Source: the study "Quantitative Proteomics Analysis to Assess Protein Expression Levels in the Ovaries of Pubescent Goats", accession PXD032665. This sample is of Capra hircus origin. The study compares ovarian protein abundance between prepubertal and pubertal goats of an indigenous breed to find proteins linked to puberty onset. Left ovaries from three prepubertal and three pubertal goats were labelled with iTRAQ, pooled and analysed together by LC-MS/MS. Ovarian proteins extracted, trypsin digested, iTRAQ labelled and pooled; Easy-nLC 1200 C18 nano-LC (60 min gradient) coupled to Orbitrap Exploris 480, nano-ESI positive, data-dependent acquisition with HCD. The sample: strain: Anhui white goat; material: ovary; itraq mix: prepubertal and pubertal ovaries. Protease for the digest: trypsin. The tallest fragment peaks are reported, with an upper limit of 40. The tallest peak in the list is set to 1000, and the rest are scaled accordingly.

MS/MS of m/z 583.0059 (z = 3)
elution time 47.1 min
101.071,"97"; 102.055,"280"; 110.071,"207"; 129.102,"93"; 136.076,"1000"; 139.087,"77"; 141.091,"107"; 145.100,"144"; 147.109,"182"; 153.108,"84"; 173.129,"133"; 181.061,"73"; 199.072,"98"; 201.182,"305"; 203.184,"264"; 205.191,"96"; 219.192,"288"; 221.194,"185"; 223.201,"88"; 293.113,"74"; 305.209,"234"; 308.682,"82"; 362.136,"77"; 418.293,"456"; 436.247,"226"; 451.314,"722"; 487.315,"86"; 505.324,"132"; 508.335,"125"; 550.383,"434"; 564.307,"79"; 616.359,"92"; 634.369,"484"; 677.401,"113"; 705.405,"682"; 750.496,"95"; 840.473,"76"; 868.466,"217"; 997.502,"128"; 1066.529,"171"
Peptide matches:
1. (itraq8)-ISEAYESLVK(itraq8), almost certain
Modified residues: an iTRAQ 8-plex tag on the N-terminus and an iTRAQ 8-plex tag on K10; Elemental formula: C65[13C]14H131N17[15N]2O24; Monoisotopic mass: 1746.0025 Da; Intensity explained: 62%; Cleavages seen: 8 of 9; Measured neutral mass: 1745.996 Da; Order not fixed by the main ion series: S7-L8
Assignments: [(136.076, "imm Y"), (451.314, "y1"), (705.405, "b4"), (634.369, "b3"), (418.293, "b1"), (550.383, "y2"), (102.055, "imm E"), (305.209, "cleaved tag"), (868.466, "b5"), (1066.529, "b7-H2O"), (505.324, "b2"), (997.502, "b6"), (750.496, "y4"), (616.359, "b3-H2O"), (487.315, "b2-H2O"), (840.473, "a5"), (293.113, "int. YE")]